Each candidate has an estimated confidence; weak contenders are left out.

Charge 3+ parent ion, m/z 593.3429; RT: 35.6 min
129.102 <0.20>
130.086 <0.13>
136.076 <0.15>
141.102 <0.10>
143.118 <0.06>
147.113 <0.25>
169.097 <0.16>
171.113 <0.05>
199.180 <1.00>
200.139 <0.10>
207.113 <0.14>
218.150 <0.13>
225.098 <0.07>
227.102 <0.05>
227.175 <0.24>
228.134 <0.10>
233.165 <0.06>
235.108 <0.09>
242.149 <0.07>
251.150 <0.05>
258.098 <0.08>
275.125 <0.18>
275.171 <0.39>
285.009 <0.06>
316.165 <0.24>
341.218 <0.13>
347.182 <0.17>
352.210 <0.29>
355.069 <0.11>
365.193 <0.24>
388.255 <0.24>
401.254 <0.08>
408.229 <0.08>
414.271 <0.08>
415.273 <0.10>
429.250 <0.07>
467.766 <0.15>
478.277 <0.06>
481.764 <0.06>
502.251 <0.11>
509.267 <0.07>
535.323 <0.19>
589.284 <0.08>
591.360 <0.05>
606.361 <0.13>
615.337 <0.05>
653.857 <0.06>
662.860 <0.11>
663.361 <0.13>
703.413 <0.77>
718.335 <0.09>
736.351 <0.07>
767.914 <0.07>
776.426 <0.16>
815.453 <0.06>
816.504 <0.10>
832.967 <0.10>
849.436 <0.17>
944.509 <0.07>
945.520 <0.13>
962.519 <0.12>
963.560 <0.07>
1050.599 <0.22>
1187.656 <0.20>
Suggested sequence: IINIHHSFLPAFIGAK [almost certain, 99%]
Modifications: none; Explained intensity: 81%; Source protein: Formyltetrahydrofolate deformylase (purU, B6EI15); Protein positions: 182-197; Neutral mass: 1777.007 Da; Order taken from the database: none
Fragment ions: y(1)-H2O+ (129.102); y(1)-NH3+ (130.086); int(PA-CO) (141.102); int(IG-CO) (143.118); y(1)+ (147.113); int(PA) (169.097); int(IG) (171.113); a(2)+ (199.180); y(2)-H2O+ (200.139); int(SF-CO) (207.113); y(2)+ (218.150); int(HS) (225.098); b(2)+ (227.175); int(IN) (228.134); int(SF) (235.108); int(IGA) (242.149); int(IH) (251.150); int(HH) (275.125); y(3)+ (275.171); int(PAF) (316.165); b(3)+ (341.218); y(7)++ (352.210); int(NIH) (365.193); y(4)+ (388.255); b(7)++ (408.229); int(FLPA) (429.250); int(INIH) (478.277); b(8)++ (481.764); int(NIHH) (502.251); y(5)+ (535.323); b(5)+ (591.360); y(6)+ (606.361); y(12)-H2O++ (653.857); y(12)++ (662.860); y(12)++ isotope (663.361); y(7)+ (703.413); y(14)-NH3++ (767.914); y(14)++ (776.426); b(7)+ (815.453); y(8)+ (816.504); y(15)++ (832.967); b(8)-H2O+ (944.509); b(8)+ (962.519); y(9)+ (963.560); y(10)+ (1050.599); y(11)+ (1187.656)

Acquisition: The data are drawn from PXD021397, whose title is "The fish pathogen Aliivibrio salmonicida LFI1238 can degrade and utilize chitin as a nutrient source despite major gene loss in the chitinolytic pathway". Biological source: Aliivibrio salmonicida LFI1238. Sample conditions: strain: LFI1238; medium: minimal medium with 1% beta-chitin as sole carbon source; time: mid-exponential phase. enzyme=trypsin. Note that the data were acquired on Q Exactive with HCD fragmentation.